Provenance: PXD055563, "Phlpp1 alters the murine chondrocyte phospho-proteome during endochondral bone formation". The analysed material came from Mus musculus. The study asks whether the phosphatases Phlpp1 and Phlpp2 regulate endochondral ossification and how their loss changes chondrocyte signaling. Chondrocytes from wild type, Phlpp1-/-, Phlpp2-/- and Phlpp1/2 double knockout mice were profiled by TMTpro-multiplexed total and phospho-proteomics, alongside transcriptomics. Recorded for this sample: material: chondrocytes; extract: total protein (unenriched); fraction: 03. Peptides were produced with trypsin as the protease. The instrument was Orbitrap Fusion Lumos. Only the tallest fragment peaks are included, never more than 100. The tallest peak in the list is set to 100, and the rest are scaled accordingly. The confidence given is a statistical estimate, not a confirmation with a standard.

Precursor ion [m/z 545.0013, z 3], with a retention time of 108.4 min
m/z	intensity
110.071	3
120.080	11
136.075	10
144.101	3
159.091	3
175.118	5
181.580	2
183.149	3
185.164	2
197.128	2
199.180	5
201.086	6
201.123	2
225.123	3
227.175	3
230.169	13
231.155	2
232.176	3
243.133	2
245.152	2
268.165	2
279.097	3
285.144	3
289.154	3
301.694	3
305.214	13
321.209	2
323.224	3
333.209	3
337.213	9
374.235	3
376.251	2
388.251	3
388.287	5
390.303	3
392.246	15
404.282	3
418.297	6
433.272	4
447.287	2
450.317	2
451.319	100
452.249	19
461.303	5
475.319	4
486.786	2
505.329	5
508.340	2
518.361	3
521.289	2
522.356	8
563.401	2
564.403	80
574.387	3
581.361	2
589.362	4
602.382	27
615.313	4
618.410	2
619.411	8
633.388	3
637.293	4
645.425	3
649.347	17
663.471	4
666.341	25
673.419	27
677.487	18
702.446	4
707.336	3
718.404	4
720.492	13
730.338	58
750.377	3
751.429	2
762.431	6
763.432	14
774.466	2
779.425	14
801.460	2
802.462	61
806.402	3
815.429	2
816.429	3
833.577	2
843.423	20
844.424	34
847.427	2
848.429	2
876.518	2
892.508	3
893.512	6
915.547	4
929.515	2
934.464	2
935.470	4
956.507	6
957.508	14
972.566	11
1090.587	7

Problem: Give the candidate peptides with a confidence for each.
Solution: (+304.21)-M(+15.99)YDLLLLK(+304.21) [99%]

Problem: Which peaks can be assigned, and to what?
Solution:
- y1, 451.319
- y2, 564.403
- b3, 730.338
- b3-CH4SO, 666.341
- b4, 843.423
- b1, 452.249
- y3, 677.487
- b4-CH4SO, 779.425
- whole tag, 305.214
- imm. Y, 136.075
- b5, 956.507
- b2, 615.313
- b5-CH4SO, 892.508
- a4, 815.429

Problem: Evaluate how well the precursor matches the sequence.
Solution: Theoretical m/z = 545.0012, thus error = +0.2 ppm.